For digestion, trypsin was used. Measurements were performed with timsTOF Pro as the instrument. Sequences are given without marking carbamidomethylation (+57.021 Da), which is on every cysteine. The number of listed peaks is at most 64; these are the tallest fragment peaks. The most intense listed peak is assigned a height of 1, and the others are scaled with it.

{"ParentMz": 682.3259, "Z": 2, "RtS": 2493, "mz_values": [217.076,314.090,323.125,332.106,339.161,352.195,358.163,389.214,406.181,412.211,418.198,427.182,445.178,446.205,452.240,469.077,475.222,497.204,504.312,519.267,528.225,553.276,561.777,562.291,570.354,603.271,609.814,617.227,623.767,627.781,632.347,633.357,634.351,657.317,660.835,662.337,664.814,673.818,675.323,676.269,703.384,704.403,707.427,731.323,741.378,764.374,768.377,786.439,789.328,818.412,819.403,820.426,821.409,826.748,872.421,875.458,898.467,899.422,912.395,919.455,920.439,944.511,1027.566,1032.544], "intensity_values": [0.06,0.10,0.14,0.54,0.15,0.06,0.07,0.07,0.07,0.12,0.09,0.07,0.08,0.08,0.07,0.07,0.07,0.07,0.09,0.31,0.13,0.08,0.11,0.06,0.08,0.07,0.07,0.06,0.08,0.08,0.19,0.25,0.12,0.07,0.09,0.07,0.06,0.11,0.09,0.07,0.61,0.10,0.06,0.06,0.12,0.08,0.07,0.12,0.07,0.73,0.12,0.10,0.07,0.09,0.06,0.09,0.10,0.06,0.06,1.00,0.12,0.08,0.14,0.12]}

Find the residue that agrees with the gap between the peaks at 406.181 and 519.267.
gap=113.086; residue=leucine or isoleucine (L/I); residue mass=113.084

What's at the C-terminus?
Arginine (R)

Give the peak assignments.
| m/z | ion |
|---|---|
| 406.181 | y3+ +CAR |
| 519.267 | y4+ +I |
| 632.347 | y5+ +I |
| 703.384 | y6+ +A |
| 352.195 | y6++ |
| 818.412 | y7+ +D |
| 919.455 | y8+ +T |
| 1032.544 | y9+ +L |
| 217.076 | b2+ +TD |
| 332.106 | b3+ +D |
| 314.090 | b3-H2O+ |
| 427.182 | b4-H2O+ |
| 528.225 | b5-H2O+ |
| 673.818 | p-NH3++ |

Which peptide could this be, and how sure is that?
TDDLTDAIICAR
Estimated probability: 99%

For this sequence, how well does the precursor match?
The mass error is -5.6 ppm, as the calculated m/z is 682.3297.

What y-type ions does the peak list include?
y3, y4, y5, y6, y7, y8 and y9.